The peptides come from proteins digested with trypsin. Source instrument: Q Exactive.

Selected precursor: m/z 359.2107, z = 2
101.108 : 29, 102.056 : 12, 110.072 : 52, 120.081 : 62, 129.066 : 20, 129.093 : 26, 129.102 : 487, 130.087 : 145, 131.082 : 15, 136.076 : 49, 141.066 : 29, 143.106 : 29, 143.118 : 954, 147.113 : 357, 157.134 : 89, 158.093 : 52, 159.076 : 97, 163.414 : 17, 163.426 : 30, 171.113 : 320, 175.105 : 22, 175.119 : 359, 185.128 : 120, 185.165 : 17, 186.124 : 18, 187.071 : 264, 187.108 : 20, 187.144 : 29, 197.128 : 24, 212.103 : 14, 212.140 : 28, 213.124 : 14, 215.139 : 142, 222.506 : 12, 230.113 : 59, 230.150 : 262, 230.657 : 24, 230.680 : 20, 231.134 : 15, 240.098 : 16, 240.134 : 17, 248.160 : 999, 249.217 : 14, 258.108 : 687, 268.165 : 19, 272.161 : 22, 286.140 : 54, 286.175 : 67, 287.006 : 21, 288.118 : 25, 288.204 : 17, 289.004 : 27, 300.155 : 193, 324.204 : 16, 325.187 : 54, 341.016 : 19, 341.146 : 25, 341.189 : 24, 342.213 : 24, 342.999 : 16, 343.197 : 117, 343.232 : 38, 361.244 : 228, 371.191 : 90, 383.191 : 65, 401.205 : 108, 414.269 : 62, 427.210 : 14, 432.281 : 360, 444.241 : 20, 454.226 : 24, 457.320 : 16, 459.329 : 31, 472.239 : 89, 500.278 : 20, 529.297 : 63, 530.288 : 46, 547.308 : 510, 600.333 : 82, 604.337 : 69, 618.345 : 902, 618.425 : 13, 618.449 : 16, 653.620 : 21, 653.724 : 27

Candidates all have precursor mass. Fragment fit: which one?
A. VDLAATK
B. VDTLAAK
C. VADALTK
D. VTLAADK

Option C. b and y ions that find a matching peak: 3 for A, 3 for B, 8 for C and 2 for D.

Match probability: 99%
Fragment matches: 147.113 y1 +K | 248.160 y2 +T | 361.244 y3 +L | 432.281 y4 +A | 547.308 y5 +D | 618.345 y6 +A | 171.113 b2 +VA | 286.140 b3 +D | 129.102 y1-H2O | 130.087 y1-NH3 | 230.150 y2-H2O | 231.134 y2-NH3 | 343.232 y3-H2O | 414.269 y4-H2O | 529.297 y5-H2O | 600.333 y6-H2O | 143.118 a2 | 157.134 int. AL-CO | 159.076 int. AD-CO | 185.128 int. AL | 187.071 int. AD | 187.144 int. LT-CO | 197.128 int. LT-H2O | 215.139 int. LT | 258.108 int. ADA | 268.165 int. ALT-H2O | 286.175 int. ALT | 300.155 int. DAL | 371.191 int. ADAL | 401.205 int. DALT | 101.108 imm(K)